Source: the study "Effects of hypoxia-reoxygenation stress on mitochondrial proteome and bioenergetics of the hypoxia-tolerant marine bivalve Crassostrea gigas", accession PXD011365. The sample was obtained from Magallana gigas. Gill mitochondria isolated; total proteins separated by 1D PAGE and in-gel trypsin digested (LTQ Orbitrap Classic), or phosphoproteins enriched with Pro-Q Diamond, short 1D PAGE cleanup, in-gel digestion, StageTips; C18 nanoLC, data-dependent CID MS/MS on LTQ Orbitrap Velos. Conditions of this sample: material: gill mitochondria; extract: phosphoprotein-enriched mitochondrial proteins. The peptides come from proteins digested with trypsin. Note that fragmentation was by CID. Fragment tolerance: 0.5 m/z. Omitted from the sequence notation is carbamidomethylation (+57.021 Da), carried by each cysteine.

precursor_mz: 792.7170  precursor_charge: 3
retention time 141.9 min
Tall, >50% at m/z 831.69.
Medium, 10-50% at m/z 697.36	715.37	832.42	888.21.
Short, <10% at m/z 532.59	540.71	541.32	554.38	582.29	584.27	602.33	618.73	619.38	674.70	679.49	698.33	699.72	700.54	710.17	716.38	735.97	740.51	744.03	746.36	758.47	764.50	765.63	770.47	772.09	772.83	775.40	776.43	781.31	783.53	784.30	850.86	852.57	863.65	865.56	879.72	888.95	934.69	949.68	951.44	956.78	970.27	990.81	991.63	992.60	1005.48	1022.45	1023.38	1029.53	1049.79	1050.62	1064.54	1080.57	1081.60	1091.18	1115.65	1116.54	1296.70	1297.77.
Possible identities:
1) ESATGGVIPGCGPLPMSDGLFWK (confidence 90%)
Elemental formula: C106H162N26O32S2; Error: +0.1 ppm; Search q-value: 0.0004
Fragment ions:
y6: 765.63
y9: 1080.57
y15++: 831.69
y16++: 888.21
b7: 602.33
b8: 715.37
b11: 1029.53
b14: 1296.70
b7-H2O: 584.27
b15++ or b8-H2O: 697.36
b8 isotope: 716.38
y9 isotope: 1081.60
b14 isotope: 1297.77